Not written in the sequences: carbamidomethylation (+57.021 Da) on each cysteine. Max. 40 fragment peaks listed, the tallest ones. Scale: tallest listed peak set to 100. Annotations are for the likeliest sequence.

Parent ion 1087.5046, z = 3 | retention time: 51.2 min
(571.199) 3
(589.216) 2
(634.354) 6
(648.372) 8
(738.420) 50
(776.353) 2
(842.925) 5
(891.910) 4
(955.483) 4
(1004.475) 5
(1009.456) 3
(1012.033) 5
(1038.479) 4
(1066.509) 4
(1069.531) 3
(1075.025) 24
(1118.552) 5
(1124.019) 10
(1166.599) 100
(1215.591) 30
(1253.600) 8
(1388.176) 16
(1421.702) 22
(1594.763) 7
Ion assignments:
y7: 738.420
y10: 1069.531
y12: 1253.600
y14: 1421.702
y17 2+: 891.910
y19 2+: 1004.475
y21 2+: 1118.552
y23 2+: 1215.591
b6: 589.216
y17-H3PO4 2+: 842.925
y19-H3PO4 2+: 955.483
y20-H3PO4 2+: 1012.033
y23-H3PO4 2+: 1166.599
b6-H2O: 571.199
int(PPDLPK): 648.372
ID: SADEADELPPDLPKPPS[Phospho]PAPSSEDPGLAQPR
Assignment confidence: 90%
Modifications: phosphorylation on S17
Error: -0.1 ppm
Share of listed intensity explained: 77%
Cleavages seen: 9 of 30
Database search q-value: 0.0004
Source protein: Bromo adjacent homology domain-containing 1 protein (BAHD1, Q8TBE0)
Location: 85-115
Species: Homo sapiens
Precursor neutral mass: 3259.492 Da
Residues whose order the peaks leave open: S1-D6, E7-L8, D11-L12, P13-K14, P15-S17, P18-A19, P20-S21, S22-D24, P25-R31

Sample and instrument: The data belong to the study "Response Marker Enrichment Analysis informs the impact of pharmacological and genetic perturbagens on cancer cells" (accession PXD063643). Organism: Homo sapiens. Cells lysed in urea buffer, digested with trypsin beads, desalted on C18 plus carbon tips, phosphopeptides enriched with TiO2; label-free LC-MS/MS on a Q Exactive. Conditions of this sample: strain: HL-60; material: acute myeloid leukaemia cell line cells; health: acute myeloid leukaemia; treatment: cytarabine; dose: 2 µM; time: 2 h; extract: phosphopeptide enrichment (TiO2). Proteolytic enzyme: trypsin. The experiment used Q Exactive as its mass spectrometer.